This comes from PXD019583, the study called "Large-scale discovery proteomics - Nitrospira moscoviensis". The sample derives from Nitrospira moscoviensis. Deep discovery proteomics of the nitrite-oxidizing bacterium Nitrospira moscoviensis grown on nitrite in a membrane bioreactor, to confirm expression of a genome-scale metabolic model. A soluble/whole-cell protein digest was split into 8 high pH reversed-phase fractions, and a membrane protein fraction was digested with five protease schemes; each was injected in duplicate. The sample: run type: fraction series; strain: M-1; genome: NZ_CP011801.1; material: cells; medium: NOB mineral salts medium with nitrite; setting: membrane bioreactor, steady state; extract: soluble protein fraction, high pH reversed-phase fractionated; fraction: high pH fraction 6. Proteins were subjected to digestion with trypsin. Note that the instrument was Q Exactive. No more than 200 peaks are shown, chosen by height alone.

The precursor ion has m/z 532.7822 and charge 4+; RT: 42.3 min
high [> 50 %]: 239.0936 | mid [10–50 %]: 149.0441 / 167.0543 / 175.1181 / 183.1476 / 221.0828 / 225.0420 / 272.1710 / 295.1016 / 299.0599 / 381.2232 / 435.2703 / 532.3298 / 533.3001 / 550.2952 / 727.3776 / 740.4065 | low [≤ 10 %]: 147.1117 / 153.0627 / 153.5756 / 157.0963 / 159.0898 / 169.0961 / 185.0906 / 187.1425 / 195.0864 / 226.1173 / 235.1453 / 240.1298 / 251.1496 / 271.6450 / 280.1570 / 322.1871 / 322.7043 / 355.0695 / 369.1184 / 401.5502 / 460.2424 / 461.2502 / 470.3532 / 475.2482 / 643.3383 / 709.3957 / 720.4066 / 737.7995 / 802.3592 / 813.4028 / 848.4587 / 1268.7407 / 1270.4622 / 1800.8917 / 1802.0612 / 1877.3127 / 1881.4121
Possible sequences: {"KGHHVLTANHGQQGIDLFR": 0.90}
PTMs: none
Molecular formula: C93H146N32O26
Calculated monoisotopic mass: 2127.1086 Da
Matched intensity: 16%
Bonds covered: 8 of 18
Protein match: Two-component response regulator (NITMOv2_3264, A0A0K2GFM9)
Taxon: Nitrospira moscoviensis
Annotation: 175.1181 = y1+, 435.2703 = y3+, 550.2952 = y4+, 169.0961 = b2-NH3+, 720.4066 = y6+, 460.2424 = b4+, 280.1570 = b5++, 848.4587 = y7+, 322.1871 = y2+, 271.6450 = b5-NH3++